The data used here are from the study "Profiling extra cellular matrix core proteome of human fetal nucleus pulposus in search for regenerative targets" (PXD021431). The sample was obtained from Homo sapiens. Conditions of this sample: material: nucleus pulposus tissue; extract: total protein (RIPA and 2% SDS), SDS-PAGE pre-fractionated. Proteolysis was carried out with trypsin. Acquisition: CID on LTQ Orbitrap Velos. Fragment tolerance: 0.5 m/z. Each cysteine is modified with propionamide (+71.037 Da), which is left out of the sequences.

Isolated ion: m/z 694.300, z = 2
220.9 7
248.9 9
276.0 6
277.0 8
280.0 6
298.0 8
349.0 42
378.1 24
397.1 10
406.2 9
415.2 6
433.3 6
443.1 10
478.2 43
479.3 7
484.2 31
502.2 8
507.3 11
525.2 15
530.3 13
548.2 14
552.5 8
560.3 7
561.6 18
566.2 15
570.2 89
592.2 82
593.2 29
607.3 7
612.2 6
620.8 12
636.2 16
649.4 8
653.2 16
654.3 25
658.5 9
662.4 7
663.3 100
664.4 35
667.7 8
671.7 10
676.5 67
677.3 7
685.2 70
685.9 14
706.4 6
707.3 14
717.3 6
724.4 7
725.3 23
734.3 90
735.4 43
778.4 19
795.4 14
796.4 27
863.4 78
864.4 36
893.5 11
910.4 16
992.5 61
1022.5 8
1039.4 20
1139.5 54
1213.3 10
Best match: FTFQ(deam)EAANECR
P(correct): 95%
Modifications: deamidation on Q4; Molecular formula: C59H86N16O21S; Calculated monoisotopic mass: 1386.5874 Da; Intensity explained: 74%; Organism: Homo sapiens; Order not shown by the fragments: C10-R11
Matched peaks: 349.0 is y2 | 478.2 is y3 | 592.2 is y4 | 663.3 is y5 | 734.3 is y6 | 863.4 is y7 | 992.5 is y8 | 1139.5 is y9 | 570.2 is y9++ | 620.8 is y10++ | 525.2 is b4 | 654.3 is b5 | 725.3 is b6 | 796.4 is b7 | 910.4 is b8 | 1039.4 is b9 | 717.3 is y6-NH3 | 378.1 is b3-H2O | 507.3 is b4-H2O | 636.2 is b5-H2O | 707.3 is b6-H2O | 778.4 is b7-H2O | 893.5 is b8-NH3 | 1022.5 is b9-NH3 | 685.2 is parent-H2O++ | 479.3 is y3 13C | 593.2 is y4 13C | 664.4 is y5 13C | 735.4 is y6 13C | 864.4 is y7 13C